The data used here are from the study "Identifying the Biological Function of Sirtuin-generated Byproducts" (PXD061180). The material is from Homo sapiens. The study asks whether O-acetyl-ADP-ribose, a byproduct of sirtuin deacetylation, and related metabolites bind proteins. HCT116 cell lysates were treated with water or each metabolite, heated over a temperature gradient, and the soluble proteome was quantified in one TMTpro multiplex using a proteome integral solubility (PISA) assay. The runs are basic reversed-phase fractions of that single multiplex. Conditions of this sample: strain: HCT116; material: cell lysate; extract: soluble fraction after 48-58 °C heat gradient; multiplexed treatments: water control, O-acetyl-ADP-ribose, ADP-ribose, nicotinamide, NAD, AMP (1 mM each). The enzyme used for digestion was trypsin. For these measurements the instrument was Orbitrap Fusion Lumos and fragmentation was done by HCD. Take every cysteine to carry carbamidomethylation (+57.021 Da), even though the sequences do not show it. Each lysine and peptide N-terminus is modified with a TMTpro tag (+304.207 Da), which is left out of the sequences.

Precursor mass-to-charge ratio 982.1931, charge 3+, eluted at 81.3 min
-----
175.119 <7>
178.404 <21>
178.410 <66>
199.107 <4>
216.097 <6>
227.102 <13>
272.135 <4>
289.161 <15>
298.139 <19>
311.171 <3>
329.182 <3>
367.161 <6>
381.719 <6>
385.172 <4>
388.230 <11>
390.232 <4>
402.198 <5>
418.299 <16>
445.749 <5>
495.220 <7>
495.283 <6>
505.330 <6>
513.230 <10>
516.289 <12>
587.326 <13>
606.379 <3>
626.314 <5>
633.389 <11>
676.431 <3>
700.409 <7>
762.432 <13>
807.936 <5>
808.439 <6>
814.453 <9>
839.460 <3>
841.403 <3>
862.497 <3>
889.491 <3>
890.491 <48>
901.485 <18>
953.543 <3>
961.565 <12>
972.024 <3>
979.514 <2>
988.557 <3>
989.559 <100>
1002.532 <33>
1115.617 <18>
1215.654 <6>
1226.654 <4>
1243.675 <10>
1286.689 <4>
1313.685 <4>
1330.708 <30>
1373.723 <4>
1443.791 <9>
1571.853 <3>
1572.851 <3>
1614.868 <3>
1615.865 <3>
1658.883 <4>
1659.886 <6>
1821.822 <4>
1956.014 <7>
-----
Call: ISQEQVPEASQLSQLTSNLAQVNR (prob. 99%)
Theoretical neutral mass: 2943.5586 Da | Precursor mass error: -0.4 ppm | Bonds covered: 22 of 23 | Protein match: Zinc finger and BTB domain-containing protein 2 (ZBTB2, Q8N680) | Location: 166-189
Explained peaks: {"b6": 989.559, "b5": 890.491, "y9": 1002.532, "y12": 1330.708, "int. PEA": 298.139, "y10": 1115.617, "y8": 901.485, "b1": 418.299, "y2": 289.161, "int. PE": 227.102, "b4": 762.432, "y5": 587.326, "y4": 516.289, "a6": 961.565, "b3": 633.389, "y3": 388.230, "int. PEASQ": 513.230, "y11": 1243.675, "y13": 1443.791, "y7": 814.453, "y1": 175.119, "y6": 700.409, "y18": 1956.014, "int. SQ": 216.097, "b2": 505.330, "b8": 1215.654, "y15 isotope": 1659.886, "int. PEASQL": 626.314, "b10": 1373.723, "y2-NH3": 272.135, "y12-NH3": 1313.685, "int. PEAS": 385.172, "b9": 1286.689, "y11-NH3": 1226.654, "int. PE-CO": 199.107, "y15": 1658.883, "b12 isotope": 1615.865, "int. SQL": 329.182, "a5": 862.497, "y14 isotope": 1572.851, "b12": 1614.868, "y14": 1571.853, "int. SQL-H2O": 311.171}